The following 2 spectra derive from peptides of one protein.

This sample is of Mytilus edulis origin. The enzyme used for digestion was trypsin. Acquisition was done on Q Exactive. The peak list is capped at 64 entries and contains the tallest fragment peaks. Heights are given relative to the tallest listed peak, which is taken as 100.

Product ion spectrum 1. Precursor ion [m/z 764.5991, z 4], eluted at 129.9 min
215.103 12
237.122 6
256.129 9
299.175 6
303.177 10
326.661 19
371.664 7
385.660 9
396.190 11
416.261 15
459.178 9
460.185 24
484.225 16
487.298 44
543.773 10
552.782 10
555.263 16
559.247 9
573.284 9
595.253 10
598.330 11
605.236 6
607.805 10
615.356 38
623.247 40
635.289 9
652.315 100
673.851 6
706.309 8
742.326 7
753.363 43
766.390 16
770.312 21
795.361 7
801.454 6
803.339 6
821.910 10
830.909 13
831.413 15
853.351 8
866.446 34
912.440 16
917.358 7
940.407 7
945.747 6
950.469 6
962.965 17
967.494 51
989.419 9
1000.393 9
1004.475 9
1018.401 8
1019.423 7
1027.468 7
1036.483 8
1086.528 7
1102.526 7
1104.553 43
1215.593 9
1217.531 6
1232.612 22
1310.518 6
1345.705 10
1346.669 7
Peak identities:
215.10 b2
256.13 PAS internal
326.66 y6^2
460.19 PASGM(+15.99) internal
484.23 y4
543.77 y10-18^2
552.78 y10^2
555.26 y5
607.81 y11-18^2
623.25 PASGM(+15.99)Y internal
635.29 y6-17
652.32 y6
753.36 y7
766.39 y13^2
821.91 y14-18^2
830.91 y14^2
831.41 y14^2 isotope
866.45 y8
912.44 y15^2
950.47 y9-17
962.97 y16^2
967.49 y9
1036.48 y17^2
1104.55 y10
1215.59 y11-17
1232.61 y11
1345.71 y12
Best hit: DVPASGM(+15.99)YFM(+15.99)TYEWLQHTLTPAGHDR
Confidence: almost certain
Competing matches: n/a

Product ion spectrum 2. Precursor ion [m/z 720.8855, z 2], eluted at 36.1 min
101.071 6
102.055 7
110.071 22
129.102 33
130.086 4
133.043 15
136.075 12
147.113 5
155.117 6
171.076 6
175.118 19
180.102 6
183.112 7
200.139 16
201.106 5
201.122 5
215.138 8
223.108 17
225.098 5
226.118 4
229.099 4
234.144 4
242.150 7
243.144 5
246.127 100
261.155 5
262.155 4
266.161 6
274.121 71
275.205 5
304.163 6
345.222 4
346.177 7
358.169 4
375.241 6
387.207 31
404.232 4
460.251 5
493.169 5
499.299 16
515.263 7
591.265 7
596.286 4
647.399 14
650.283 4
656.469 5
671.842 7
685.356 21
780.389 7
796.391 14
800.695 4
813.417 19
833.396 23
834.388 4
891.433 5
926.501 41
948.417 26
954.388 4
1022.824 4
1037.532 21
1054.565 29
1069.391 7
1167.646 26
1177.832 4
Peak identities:
101.07 immonium Q
110.07 immonium H
129.10 y1-18
130.09 y1-17
133.04 a1
147.11 y1
225.10 SH internal
242.15 LQ internal
246.13 a2
266.16 HK internal
274.12 b2
275.21 y2
387.21 b3
499.30 y4
515.26 b4
685.36 y6
796.39 y7-17
813.42 y7
926.50 y8
1037.53 y9-17
1054.57 y9
1167.65 y10
Best hit: C(+57.02)LLQIQADSHKK
Confidence: almost certain
Competing matches: n/a

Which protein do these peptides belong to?
SLC25A20_29 (MEDL_25541, A0A8S3RPJ2).

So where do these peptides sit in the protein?
CLLQIQADSHKK (133-144), DVPASGMYFMTYEWLQHTLTPAGHDR (176-201).

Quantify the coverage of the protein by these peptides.
38 of the 298 residues, or 13%.